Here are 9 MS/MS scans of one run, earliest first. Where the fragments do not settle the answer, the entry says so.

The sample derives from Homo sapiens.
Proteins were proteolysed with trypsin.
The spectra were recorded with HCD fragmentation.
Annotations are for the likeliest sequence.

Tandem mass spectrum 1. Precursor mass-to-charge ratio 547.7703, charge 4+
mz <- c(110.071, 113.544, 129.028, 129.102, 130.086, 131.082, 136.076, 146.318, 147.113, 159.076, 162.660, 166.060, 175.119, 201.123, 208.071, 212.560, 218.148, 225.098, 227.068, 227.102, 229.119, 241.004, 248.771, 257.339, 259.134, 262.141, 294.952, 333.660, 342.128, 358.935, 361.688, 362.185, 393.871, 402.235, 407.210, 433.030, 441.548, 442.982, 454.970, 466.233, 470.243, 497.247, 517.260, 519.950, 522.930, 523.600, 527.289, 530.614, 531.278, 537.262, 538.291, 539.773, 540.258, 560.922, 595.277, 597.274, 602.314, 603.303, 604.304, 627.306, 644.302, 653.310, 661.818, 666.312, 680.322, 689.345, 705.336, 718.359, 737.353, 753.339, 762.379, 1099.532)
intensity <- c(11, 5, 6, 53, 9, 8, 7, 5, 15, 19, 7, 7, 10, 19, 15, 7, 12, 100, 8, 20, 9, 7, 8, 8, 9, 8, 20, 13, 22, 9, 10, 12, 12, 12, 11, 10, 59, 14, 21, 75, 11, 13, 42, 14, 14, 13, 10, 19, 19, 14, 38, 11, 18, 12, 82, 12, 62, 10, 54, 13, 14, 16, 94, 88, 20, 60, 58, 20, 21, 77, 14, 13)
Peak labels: 147.11 y1 | 218.15 y2 | 466.23 y4 | 595.28 y5 | 666.31 y6 | 333.66 y6^2 | 753.34 y7 | 225.10 b2 | 604.30 b11^2 | 661.82 b12^2 | 441.55 b12^3 | 718.36 b13^2 | 129.10 y1-18 | 130.09 y1-17 | 201.12 y2-17 | 402.24 y4-64 | 602.31 y6-64 | 689.35 y7-64 | 531.28 b10-17^2 | 653.31 b12-17^2 | 131.08 int. SA-28 | 159.08 int. SA | 227.10 int. PE | 229.12 int. DL | 342.13 int. PED | 110.07 imm. H
Interpretation: SHGETKVKNPEDLSAETM(+15.99)AK
How sure: 90%
Modified residues: oxidation on M18

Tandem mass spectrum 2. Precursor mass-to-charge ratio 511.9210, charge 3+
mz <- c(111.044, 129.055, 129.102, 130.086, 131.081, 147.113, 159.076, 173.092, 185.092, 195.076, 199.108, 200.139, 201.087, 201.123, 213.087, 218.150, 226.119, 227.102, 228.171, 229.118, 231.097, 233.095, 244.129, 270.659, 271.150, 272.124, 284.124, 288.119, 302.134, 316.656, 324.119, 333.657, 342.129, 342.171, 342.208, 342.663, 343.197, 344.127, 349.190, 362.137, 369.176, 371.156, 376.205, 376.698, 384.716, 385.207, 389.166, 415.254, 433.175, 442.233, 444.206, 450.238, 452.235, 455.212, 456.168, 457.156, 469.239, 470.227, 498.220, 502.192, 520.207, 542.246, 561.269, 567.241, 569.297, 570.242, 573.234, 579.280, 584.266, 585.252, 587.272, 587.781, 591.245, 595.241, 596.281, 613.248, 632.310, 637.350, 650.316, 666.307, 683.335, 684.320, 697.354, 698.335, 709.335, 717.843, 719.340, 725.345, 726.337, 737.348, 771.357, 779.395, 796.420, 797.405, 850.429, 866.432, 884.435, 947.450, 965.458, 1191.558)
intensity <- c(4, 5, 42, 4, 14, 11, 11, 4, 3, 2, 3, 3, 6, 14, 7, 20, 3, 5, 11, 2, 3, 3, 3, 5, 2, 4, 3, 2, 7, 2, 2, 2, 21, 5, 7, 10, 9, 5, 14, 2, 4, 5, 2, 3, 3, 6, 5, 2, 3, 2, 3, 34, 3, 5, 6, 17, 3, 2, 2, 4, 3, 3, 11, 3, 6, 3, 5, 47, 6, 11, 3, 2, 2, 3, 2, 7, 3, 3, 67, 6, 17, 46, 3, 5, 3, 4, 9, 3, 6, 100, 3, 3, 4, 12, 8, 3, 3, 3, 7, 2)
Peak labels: 147.11 y1 | 218.15 y2 | 349.19 y3 | 450.24 y4 | 579.28 y5 | 650.32 y6 | 737.35 y7 | 369.18 y7^2 | 850.43 y8 | 965.46 y9 | 1191.56 y11 | 596.28 y11^2 | 717.84 y13^2 | 228.17 b2 | 343.20 b3 | 569.30 b5 | 684.32 b6 | 342.66 b6^2 | 797.41 b7 | 884.44 b8 | 129.10 y1-18 | 130.09 y1-17 | 200.14 y2-18 | 201.12 y2-17 | 561.27 y5-18 | 632.31 y6-18 | 316.66 y6-18^2 | 719.34 y7-18 | 947.45 y9-18 | 587.27 y11-18^2 | 709.34 y13-17^2 | 666.31 b6-18 | 333.66 b6-18^2 | 779.40 b7-18 | 866.43 b8-18 | 469.24 b9-18^2 | 131.08 int. SA-28 | 159.08 int. SA | 173.09 int. AE-28 | 185.09 int. N(+0.98)P-28 | 199.11 int. PE-28 | 201.09 int. AE | 213.09 int. N(+0.98)P | 227.10 int. PE | 229.12 int. DL | 231.10 int. ET | 233.10 int. TM | 244.13 int. KN(+0.98) | 284.12 int. AET-18 | 288.12 int. SAE | 302.13 int. AET | 324.12 int. N(+0.98)PE-18 | 342.13 int. N(+0.98)PE | 344.13 int. ETM-18 | 362.14 int. ETM | 389.17 int. SAET | 433.18 int. AETM | 455.21 int. PEDL | 457.16 int. N(+0.98)PED | 470.23 int. KN(+0.98)PE | 542.25 int. PEDLS
Interpretation: VKN(+0.98)PEDLSAETMAK
How sure: 99%
Modified residues: deamidation on N3

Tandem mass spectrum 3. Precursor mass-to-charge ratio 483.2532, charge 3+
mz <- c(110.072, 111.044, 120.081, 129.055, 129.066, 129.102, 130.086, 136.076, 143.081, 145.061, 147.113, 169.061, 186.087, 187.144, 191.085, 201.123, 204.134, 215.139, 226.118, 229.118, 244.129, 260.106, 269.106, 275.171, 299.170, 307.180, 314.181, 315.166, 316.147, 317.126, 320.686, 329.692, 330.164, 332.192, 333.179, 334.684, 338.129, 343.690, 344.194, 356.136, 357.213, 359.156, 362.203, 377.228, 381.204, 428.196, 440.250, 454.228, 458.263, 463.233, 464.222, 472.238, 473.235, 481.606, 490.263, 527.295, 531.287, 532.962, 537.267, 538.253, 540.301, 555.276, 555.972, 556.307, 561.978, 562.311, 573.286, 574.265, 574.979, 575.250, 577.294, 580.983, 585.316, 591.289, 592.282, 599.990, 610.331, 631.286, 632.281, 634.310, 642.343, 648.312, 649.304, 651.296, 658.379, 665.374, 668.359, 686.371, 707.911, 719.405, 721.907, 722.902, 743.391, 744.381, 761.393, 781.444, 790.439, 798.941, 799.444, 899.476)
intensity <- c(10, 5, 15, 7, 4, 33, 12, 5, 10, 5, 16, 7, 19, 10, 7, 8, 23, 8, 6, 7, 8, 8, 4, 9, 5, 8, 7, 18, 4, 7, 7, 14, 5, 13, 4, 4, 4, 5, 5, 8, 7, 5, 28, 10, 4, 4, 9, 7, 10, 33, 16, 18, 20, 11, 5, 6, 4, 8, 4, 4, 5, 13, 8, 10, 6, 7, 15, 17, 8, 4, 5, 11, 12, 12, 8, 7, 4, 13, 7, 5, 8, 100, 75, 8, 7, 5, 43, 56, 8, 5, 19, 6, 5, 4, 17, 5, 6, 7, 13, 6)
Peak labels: 147.11 y1 | 204.13 y2 | 332.19 y3 | 463.23 y4 | 591.29 y5 | 648.31 y6 | 761.39 y7 | 381.20 y7^2 | 229.12 b2 | 357.21 b3 | 472.24 b4 | 686.37 b6 | 343.69 b6^2 | 129.10 y1-18 | 130.09 y1-17 | 314.18 y3-18 | 315.17 y3-17 | 574.27 y5-17 | 631.29 y6-17 | 316.15 y6-17^2 | 537.27 y10-17^2 | 454.23 b4-18 | 668.36 b6-18 | 334.68 b6-18^2 | 781.44 b7-18 | 201.12 a2 | 658.38 a6 | 186.09 int. GQ | 187.14 int. LT-28 | 215.14 int. LT | 244.13 int. DK | 260.11 int. QM | 299.17 int. IGQ | 317.13 int. GQM | 330.16 int. DLT | 359.16 int. DKD | 458.26 int. KDLT | 344.19 b6^2 M+1
Interpretation: LDKDLTIGQMQGK via the M+1 peak
How sure: 80%
Also possible: LDKDLTIGQ(+0.98)MQGK 10%

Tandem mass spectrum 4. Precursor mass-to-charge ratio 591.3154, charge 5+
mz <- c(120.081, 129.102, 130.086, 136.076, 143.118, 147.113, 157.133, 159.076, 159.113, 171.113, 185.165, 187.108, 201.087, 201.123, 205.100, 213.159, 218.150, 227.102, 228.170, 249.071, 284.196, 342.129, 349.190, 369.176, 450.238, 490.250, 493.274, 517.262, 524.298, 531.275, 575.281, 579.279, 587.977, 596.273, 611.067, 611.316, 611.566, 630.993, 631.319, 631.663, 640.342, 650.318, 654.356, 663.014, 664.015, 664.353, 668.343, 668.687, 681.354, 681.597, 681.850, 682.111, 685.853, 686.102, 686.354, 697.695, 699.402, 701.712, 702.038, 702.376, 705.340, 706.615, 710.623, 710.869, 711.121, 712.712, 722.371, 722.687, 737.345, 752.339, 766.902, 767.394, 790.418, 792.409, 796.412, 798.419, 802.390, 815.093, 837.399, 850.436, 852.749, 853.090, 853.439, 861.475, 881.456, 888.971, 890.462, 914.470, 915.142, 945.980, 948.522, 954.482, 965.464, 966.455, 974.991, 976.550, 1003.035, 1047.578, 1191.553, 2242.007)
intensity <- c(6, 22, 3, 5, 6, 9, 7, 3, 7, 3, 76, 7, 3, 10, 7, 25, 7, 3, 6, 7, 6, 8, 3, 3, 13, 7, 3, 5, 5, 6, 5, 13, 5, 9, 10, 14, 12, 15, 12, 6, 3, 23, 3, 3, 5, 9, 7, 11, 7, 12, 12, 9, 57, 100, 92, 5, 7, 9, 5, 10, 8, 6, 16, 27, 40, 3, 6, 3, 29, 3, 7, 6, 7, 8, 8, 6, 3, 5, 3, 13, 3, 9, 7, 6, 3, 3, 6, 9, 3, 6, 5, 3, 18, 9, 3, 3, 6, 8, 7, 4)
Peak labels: 147.11 y1 | 218.15 y2 | 349.19 y3 | 450.24 y4 | 579.28 y5 | 650.32 y6 | 737.35 y7 | 369.18 y7^2 | 850.44 y8 | 965.46 y9 | 1191.55 y11 | 596.27 y11^2 | 881.46 y16^2 | 587.98 y16^3 | 945.98 y17^2 | 630.99 y17^3 | 852.75 y23^3 | 890.46 y24^3 | 213.16 b2 | 284.20 b3 | 701.71 b19^3 | 129.10 y1-18 | 130.09 y1-17 | 201.12 y2-17 | 702.38 b13-17^2 | 185.17 a2 | 342.13 int. PED | 853.09 y23^3 M+1
Interpretation: IVALDLRSHGETKVKNPEDLSAETMAK
How sure: 99%
Modified residues: none

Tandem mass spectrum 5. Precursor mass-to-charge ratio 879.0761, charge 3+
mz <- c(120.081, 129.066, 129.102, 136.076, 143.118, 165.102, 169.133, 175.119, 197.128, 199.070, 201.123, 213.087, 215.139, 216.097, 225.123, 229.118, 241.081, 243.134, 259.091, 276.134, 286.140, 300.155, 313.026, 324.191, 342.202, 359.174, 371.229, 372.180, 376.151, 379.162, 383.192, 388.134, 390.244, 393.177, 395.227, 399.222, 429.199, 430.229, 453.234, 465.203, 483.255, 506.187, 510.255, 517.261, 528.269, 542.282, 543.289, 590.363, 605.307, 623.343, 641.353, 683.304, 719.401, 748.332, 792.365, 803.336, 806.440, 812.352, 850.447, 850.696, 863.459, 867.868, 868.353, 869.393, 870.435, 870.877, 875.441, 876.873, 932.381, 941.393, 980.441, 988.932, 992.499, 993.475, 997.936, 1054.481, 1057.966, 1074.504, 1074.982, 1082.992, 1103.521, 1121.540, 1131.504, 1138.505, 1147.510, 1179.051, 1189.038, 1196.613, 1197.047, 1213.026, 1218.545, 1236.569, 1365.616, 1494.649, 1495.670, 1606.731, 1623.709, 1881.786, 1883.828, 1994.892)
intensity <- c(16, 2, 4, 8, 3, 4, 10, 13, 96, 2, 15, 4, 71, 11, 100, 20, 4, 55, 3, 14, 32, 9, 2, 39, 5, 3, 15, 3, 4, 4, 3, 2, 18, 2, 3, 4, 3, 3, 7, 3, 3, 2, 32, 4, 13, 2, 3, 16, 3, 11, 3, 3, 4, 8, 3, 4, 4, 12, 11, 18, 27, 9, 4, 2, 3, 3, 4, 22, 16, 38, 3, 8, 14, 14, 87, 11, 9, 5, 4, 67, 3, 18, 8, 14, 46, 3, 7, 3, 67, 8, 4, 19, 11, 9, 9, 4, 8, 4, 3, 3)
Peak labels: 175.12 y1 | 390.24 y3 | 590.36 y5 | 719.40 y6 | 806.44 y7 | 863.46 y8 | 992.50 y9 | 1121.54 y10 | 1236.57 y11 | 1365.62 y12 | 683.30 y12^2 | 1494.65 y13 | 1623.71 y14 | 812.35 y14^2 | 876.87 y15^2 | 1881.79 y16 | 941.39 y16^2 | 1994.89 y17 | 997.94 y17^2 | 1054.48 y18^2 | 1082.99 y19^2 | 1147.51 y20^2 | 1197.05 y21^2 | 243.13 b2 | 342.20 b3 | 528.27 b5 | 641.35 b6 | 1103.52 y10-18 | 1218.55 y11-18 | 803.34 y14-18^2 | 867.87 y15-18^2 | 868.35 y15-17^2 | 932.38 y16-18^2 | 988.93 y17-18^2 | 1138.51 y20-18^2 | 225.12 b2-18 | 324.19 b3-18 | 453.23 b4-18 | 510.26 b5-18 | 623.34 b6-18 | 215.14 a2 | 201.12 int. SI | 229.12 int. VE | 241.08 int. EE-18 | 259.09 int. EE | 286.14 int. VEG | 300.16 int. EGI | 372.18 int. IEE | 388.13 int. EEE | 399.22 int. IVEG
Interpretation: (+42.01)-SIVEGIIEEEEEDEEGSESISKR
How sure: 99%
Modified residues: acetylation on the N-terminus

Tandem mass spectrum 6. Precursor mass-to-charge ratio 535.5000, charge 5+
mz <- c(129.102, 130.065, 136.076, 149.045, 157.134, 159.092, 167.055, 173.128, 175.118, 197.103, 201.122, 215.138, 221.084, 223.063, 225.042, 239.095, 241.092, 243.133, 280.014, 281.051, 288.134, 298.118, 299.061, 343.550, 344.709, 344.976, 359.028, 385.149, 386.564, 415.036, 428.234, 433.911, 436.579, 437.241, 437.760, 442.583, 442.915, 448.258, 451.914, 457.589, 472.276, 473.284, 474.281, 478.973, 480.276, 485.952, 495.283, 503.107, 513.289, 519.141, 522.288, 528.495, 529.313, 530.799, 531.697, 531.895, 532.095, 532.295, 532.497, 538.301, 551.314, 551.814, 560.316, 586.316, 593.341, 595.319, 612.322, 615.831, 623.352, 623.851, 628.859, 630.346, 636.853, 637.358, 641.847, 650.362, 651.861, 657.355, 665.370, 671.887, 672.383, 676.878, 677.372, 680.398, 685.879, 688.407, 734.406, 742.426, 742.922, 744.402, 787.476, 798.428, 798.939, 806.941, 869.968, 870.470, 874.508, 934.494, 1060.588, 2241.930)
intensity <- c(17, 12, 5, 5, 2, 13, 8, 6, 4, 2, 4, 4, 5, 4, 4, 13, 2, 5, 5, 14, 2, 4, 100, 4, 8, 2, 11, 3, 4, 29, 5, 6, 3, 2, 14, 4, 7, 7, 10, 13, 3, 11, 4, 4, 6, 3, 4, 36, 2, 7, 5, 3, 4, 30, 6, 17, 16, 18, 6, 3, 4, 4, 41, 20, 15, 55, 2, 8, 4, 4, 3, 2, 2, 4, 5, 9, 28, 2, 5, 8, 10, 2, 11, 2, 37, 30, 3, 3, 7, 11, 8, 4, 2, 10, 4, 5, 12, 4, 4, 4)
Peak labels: 175.12 y1 | 473.28 y4 | 560.32 y5 | 688.41 y6 | 344.71 y6^2 | 787.48 y7 | 874.51 y8 | 437.76 y8^2 | 1060.59 y9 | 530.80 y9^2 | 595.32 y10^2 | 651.86 y11^2 | 744.40 y13^2 | 529.31 b9^2 | 742.92 b13^2 | 734.41 b19^3 | 522.29 y9-17^2 | 586.32 y10-18^2 | 641.85 b11-18^2 | 677.37 b12-18^2 | 798.43 b14-18^2 | 531.90 prec-18^5 | 532.10 prec-17^5 | 159.09 imm. W | 532.30 prec-17^5 M+1 | 532.50 prec-17^5 M+2
Interpretation: (+42.01)-GRPKTFKSLENAIEWSVKSGQIR
How sure: 85%
Modified residues: acetylation on the N-terminus

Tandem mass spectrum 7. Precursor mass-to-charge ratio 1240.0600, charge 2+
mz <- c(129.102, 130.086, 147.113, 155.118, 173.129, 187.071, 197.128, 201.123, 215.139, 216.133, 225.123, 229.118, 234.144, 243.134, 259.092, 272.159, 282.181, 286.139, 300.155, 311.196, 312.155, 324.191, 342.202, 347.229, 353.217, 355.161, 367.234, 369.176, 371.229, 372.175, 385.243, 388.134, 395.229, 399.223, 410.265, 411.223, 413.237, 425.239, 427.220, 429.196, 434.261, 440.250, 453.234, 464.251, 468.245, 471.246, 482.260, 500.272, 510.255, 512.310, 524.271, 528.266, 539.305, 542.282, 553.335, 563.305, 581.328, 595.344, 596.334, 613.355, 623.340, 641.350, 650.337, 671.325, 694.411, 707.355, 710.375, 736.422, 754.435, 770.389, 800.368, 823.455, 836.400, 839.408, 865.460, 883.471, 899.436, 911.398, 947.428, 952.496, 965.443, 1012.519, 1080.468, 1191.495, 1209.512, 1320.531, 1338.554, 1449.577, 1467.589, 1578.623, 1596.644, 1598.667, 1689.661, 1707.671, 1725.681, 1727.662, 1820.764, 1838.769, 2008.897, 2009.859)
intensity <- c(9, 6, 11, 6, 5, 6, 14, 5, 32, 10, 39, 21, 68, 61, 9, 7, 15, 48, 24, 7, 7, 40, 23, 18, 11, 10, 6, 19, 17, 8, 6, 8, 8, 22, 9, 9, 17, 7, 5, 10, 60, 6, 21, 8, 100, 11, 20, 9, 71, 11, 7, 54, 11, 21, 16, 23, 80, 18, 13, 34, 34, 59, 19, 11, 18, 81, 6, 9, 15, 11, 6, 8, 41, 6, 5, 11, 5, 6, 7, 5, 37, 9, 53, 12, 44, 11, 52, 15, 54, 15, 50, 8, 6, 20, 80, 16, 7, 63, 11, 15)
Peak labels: 147.11 y1 | 234.14 y2 | 347.23 y3 | 434.26 y4 | 563.31 y5 | 650.34 y6 | 707.36 y7 | 836.40 y8 | 965.44 y9 | 1080.47 y10 | 1209.51 y11 | 1338.55 y12 | 1467.59 y13 | 1596.64 y14 | 1725.68 y15 | 1838.77 y16 | 243.13 b2 | 342.20 b3 | 471.25 b4 | 528.27 b5 | 641.35 b6 | 754.44 b7 | 883.47 b8 | 1012.52 b9 | 129.10 y1-18 | 130.09 y1-17 | 216.13 y2-18 | 947.43 y9-18 | 1191.50 y11-18 | 1320.53 y12-18 | 1449.58 y13-18 | 1578.62 y14-18 | 1707.67 y15-18 | 1820.76 y16-18 | 225.12 b2-18 | 324.19 b3-18 | 453.23 b4-18 | 510.26 b5-18 | 623.34 b6-18 | 736.42 b7-18 | 865.46 b8-18 | 215.14 a2 | 500.27 a5 | 613.36 a6 | 173.13 int. SI-28 | 187.07 int. EG | 201.12 int. SI | 229.12 int. VE | 259.09 int. EE | 286.14 int. VEG | 300.16 int. EGI | 372.18 int. IEE | 388.13 int. EEE | 399.22 int. IVEG | 413.24 int. EGII
Interpretation: (+42.01)-SIVEGIIEEEEEDEEGSESISK
How sure: 99%
Modified residues: acetylation on the N-terminus

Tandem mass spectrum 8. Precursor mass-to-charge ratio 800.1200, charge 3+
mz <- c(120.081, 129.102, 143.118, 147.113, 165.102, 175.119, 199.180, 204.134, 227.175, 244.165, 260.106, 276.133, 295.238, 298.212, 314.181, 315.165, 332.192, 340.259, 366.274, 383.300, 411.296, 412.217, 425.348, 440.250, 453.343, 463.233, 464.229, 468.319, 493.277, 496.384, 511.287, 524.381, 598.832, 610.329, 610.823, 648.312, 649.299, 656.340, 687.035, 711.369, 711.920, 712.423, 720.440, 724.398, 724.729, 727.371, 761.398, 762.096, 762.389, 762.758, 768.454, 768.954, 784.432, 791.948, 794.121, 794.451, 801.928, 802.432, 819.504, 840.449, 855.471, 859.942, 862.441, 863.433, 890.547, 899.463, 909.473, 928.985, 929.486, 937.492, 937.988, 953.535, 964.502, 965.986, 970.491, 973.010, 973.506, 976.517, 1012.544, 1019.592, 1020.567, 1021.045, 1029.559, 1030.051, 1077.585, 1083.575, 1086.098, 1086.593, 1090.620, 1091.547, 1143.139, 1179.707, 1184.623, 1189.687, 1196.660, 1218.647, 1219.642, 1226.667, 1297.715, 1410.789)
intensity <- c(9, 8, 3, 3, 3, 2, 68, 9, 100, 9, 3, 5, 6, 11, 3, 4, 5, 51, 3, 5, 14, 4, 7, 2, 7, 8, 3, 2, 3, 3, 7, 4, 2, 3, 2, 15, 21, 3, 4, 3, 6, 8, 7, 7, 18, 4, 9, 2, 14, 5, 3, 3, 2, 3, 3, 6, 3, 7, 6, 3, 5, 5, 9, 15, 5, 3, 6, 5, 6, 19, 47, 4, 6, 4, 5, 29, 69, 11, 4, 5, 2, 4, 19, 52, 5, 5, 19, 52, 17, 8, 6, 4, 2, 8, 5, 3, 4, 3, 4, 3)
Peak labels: 147.11 y1 | 204.13 y2 | 332.19 y3 | 463.23 y4 | 649.30 y6 | 762.39 y7 | 863.43 y8 | 976.52 y9 | 1091.55 y10 | 1219.64 y11 | 610.33 y11^2 | 802.43 y14^2 | 859.94 y15^2 | 909.47 y16^2 | 937.99 y17^2 | 973.51 y18^2 | 1030.05 y19^2 | 687.04 y19^3 | 1086.59 y20^2 | 724.73 y20^3 | 1143.14 y21^2 | 227.18 b2 | 340.26 b3 | 453.34 b4 | 524.38 b5 | 1179.71 b11 | 711.92 b13^2 | 768.45 b14^2 | 129.10 y1-18 | 314.18 y3-18 | 315.17 y3-17 | 928.99 y17-18^2 | 929.49 y17-17^2 | 964.50 y18-18^2 | 1021.05 y19-18^2 | 1077.59 y20-18^2 | 199.18 a2 | 425.35 a4 | 496.38 a5 | 794.12 prec-18^3 | 794.45 prec-17^3 | 260.11 int. MQ | 298.21 int. LLA | 411.30 int. LLLA | 712.42 b13^2 M+1 | 768.95 b14^2 M+1
Interpretation: LLLLAGVDRLDKDLTIGQ(+0.98)MQGK
How sure: 99%
Modified residues: deamidation on Q18
Probable second peptide in the scan: APDKVAEAVATFLIR, 2+, precursor 800.96. Ions: 175.12 y1 | 412.22 b4 | 511.29 b5 | 711.37 b7 | 720.44 y6 | 819.50 y7 | 890.55 y8 | 1019.59 y9 | 1090.62 y10

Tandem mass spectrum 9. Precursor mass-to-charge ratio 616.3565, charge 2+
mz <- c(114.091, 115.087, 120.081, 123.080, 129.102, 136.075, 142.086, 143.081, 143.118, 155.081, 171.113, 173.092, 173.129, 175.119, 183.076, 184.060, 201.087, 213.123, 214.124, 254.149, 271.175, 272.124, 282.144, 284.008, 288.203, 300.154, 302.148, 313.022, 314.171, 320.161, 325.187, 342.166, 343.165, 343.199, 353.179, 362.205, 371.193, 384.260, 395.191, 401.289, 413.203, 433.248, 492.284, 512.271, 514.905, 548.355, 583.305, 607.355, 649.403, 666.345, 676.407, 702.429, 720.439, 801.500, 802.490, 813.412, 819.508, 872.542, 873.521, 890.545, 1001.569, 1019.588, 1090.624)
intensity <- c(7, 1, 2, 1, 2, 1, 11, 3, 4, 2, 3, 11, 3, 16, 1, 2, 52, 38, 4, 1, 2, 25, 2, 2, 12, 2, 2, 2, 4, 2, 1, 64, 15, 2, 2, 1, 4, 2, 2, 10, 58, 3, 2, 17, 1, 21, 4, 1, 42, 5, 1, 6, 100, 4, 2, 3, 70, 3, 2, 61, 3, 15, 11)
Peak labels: 175.12 y1 | 288.20 y2 | 401.29 y3 | 548.36 y4 | 649.40 y5 | 720.44 y6 | 819.51 y7 | 890.55 y8 | 1019.59 y9 | 1090.62 y10 | 142.09 b1 | 213.12 b2 | 342.17 b3 | 413.20 b4 | 512.27 b5 | 583.31 b6 | 271.18 y2-17 | 384.26 y3-17 | 702.43 y6-18 | 801.50 y7-18 | 872.54 y8-18 | 873.52 y8-17 | 1001.57 y9-18 | 395.19 b4-18 | 666.35 b7-18 | 813.41 b8-18 | 114.09 a1 | 314.17 a3 | 607.36 prec-18^2 | 143.12 int. AV-28 | 155.08 int. AT-18 | 171.11 int. AV | 173.09 int. AT | 183.08 int. AE-18 | 201.09 int. AE | 272.12 int. AEA | 282.14 int. EAV-18 | 300.15 int. EAV | 302.15 int. ATF-18 | 320.16 int. ATF | 343.20 int. AVAT | 362.21 int. TFL | 371.19 int. AEAV | 433.25 int. ATFL | 120.08 imm. F
Interpretation: (+42.01)-VAEAVATFLIR
How sure: 99%
Modified residues: acetylation on the N-terminus